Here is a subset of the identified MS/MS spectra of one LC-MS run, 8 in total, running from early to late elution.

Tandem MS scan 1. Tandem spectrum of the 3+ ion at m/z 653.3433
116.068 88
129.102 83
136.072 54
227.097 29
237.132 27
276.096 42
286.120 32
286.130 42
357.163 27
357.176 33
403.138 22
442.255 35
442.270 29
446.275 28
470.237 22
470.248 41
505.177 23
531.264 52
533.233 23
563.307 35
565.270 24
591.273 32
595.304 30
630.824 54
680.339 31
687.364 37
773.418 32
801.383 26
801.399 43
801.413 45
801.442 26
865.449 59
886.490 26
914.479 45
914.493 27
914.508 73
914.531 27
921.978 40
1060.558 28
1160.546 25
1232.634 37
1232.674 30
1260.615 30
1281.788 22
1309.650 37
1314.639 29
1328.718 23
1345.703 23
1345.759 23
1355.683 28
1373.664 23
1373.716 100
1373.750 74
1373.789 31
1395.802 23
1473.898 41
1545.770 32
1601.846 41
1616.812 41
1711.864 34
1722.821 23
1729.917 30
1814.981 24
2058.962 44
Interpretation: MRMATPLLM(+15.99)QALPMGALP
Confidence: confident, 99%
Modifications: oxidation on M9
Formula: C85H148N22O22S4
Calculated mass: 1957.0021 Da
Matched intensity: 42%
Ion assignments:
y1	116.068
b5	591.273
b7	801.413
b8	914.493
b9(2+)	531.264
b10(2+)	595.304
b11	1260.615
b11(2+)	630.824
b12	1373.716
b12(2+)	687.364
b14	1601.846
b14(2+)	801.399
b16	1729.917
b16(2+)	865.449
b17(2+)	921.978
b12-18	1355.683
b16-18	1711.864
a7	773.418
a8	886.490
a11	1232.634
a12	1345.703
internal PMG	286.120
internal PMGA	357.163
internal PMGAL	470.248

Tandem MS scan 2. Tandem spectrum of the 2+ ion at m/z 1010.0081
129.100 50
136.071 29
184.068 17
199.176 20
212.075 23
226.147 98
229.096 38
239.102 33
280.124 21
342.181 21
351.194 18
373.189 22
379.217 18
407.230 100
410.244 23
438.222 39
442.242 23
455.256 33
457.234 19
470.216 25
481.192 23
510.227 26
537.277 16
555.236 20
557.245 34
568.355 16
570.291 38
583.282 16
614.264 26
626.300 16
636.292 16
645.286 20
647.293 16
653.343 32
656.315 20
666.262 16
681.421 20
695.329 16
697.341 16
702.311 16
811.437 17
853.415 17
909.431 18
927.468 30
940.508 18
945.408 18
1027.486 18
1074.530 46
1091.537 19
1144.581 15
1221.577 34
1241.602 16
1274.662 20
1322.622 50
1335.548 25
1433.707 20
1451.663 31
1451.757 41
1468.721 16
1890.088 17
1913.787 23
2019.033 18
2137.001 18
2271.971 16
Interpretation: LINNLETFFELDYPKY
Confidence: confident, 99%
Modifications: none
Formula: C97H139N19O28
Calculated mass: 2018.0037 Da
Matched intensity: 31%
Ion assignments:
y3	407.230
y4	570.291
y7	927.468
y8	1074.530
y10	1322.622
y11	1451.663
b4	455.256
b5	568.355
b10	1221.577
y7-18	909.431
y11-18	1433.707
b4-17	438.222
a2	199.176
internal INN	342.181
internal FFEL	537.277

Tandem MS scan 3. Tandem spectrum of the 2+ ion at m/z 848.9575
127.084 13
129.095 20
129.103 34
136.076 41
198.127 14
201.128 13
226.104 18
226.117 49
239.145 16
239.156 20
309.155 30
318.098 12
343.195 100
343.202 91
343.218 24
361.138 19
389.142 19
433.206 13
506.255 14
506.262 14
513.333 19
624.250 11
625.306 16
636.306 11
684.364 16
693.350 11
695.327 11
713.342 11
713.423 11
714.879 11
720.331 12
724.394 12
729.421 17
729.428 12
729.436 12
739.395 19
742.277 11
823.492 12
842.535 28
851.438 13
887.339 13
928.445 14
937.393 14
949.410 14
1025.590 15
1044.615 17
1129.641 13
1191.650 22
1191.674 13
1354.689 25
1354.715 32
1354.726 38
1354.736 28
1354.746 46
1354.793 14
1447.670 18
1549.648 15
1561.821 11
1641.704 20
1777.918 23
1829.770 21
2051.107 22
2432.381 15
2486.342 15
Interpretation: KATLVCLISDFYPGAV
Confidence: probable, 90%
Modifications: none
Formula: C79H125N17O22S
Calculated mass: 1695.8906 Da
Matched intensity: 26%
Ion assignments:
y4	343.195
y5	506.262
b5	513.333
b7	729.436
b8	842.535
b10	1044.615
b11	1191.650
b12	1354.715
b15-18	1561.821
internal PGA	226.117
imm Y	136.076

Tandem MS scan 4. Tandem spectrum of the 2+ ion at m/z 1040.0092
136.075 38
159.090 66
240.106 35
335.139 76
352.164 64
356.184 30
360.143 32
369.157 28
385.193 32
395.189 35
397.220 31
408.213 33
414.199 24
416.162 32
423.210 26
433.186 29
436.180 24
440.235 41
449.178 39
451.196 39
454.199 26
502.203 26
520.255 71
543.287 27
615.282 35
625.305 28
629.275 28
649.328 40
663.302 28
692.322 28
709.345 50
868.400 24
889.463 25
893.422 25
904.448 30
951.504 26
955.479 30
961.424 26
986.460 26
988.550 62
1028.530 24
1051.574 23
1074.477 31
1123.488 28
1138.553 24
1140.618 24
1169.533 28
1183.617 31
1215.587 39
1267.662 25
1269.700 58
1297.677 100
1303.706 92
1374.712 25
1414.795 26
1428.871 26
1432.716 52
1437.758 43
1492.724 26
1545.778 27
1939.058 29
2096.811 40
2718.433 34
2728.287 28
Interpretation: FDPTWESLDARQLPAWF
Confidence: probable, 90%
Modifications: none
Formula: C99H135N23O27
Calculated mass: 2077.9898 Da
Matched intensity: 24%
Ion assignments:
y2	352.164
y3	423.210
y4	520.255
y8	988.550
y11	1303.706
y12	1432.716
b3	360.143
y9-18(2+)	543.287
b5-18	629.275
internal PTW	385.193
imm W	159.090

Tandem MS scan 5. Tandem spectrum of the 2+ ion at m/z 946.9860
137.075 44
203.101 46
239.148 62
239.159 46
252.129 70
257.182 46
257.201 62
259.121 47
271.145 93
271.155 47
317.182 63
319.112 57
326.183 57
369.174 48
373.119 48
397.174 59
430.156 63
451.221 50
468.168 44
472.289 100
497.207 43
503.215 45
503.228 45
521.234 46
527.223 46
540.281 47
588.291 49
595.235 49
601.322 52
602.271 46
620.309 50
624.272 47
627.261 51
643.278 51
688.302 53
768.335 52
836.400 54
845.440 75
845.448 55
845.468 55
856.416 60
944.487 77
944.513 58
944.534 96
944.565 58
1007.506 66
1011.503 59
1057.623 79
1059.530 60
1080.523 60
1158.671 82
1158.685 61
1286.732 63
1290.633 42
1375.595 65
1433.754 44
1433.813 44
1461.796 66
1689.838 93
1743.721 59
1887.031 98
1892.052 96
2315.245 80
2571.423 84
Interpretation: GDWTFQTLVMLETVPR
Confidence: probable, 90%
Modifications: none
Formula: C86H133N21O25S
Calculated mass: 1891.9502 Da
Matched intensity: 14%
Ion assignments:
y4	472.289
y5	601.322
y7	845.448
y8	944.513
y9	1057.623
y10	1158.671
y11	1286.732
y12	1433.754

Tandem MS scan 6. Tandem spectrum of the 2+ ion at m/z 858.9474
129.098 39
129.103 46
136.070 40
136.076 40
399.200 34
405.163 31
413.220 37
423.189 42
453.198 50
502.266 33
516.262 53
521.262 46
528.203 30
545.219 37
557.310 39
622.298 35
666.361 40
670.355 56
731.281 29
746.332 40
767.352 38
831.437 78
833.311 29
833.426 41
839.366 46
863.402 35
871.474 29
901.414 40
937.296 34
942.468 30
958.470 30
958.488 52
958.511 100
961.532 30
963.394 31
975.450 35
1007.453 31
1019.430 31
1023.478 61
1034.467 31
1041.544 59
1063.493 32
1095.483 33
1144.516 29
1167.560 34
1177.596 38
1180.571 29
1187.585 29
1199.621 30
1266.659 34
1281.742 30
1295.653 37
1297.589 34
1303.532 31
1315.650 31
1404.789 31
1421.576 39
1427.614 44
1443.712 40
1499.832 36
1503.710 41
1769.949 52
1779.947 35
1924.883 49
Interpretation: VPDGFLSELTQQLAQA
Confidence: probable, 90%
Modifications: none
Formula: C76H121N19O26
Calculated mass: 1715.8730 Da
Matched intensity: 12%
Ion assignments:
b5	516.262
b9	958.488
b11	1187.585
b12	1315.650
b14	1499.832
y14-17	1503.710
b10-18	1041.544

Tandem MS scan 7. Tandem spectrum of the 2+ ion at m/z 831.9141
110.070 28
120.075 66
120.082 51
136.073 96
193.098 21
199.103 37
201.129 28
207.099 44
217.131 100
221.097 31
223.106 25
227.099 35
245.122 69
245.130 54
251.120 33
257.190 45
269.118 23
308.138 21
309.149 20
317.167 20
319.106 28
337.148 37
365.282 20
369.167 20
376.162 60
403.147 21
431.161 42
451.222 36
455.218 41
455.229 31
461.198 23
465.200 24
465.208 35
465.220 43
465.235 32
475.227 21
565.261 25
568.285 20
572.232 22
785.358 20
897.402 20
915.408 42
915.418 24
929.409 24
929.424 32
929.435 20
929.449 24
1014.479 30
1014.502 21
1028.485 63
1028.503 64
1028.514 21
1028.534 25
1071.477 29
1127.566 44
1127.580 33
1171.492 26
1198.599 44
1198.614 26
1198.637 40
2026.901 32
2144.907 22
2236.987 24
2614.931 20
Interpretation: IPELDMTEVVAPFMA
Confidence: probable, 90%
Modifications: none
Formula: C75H119N15O23S2
Calculated mass: 1661.8045 Da
Matched intensity: 15%
Ion assignments:
y2	221.097
y4	465.220
b5	568.285
b8	929.424
b9	1028.503
b10	1127.566
b11	1198.599
imm F	120.082

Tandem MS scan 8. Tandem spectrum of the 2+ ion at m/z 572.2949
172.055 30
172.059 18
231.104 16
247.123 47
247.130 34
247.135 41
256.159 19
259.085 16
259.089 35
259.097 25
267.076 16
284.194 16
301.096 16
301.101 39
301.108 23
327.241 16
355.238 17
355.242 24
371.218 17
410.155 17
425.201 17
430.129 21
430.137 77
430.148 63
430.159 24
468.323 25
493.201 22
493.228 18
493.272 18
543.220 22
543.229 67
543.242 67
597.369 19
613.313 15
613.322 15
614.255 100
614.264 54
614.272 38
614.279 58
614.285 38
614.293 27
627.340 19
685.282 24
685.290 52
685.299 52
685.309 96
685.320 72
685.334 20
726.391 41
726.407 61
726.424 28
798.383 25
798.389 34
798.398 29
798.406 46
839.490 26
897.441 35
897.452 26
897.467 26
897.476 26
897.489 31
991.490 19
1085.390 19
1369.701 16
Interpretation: GAGGKPNCLVID
Confidence: probable, 90%
Modifications: none
Formula: C48H82N14O16S
Calculated mass: 1142.5754 Da
Matched intensity: 9%
Ion assignments:
y2	247.130
b8	685.309
b9	798.389
b10	897.467

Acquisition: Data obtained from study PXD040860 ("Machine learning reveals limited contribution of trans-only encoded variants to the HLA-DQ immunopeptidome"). The sample material stems from Homo sapiens. Sample conditions: run type: fraction series; strain: IHW09093; material: HLA-homozygous B lymphoblastoid cells; medium: RPMI with 15% fetal bovine serum and sodium pyruvate; extract: HLA-DQ-bound peptides (SPVL3 antibody affinity eluate); fraction: RP-HPLC fraction 28. The analysis was done without digesting the sample with a protease. Instrument used: TripleTOF 5600.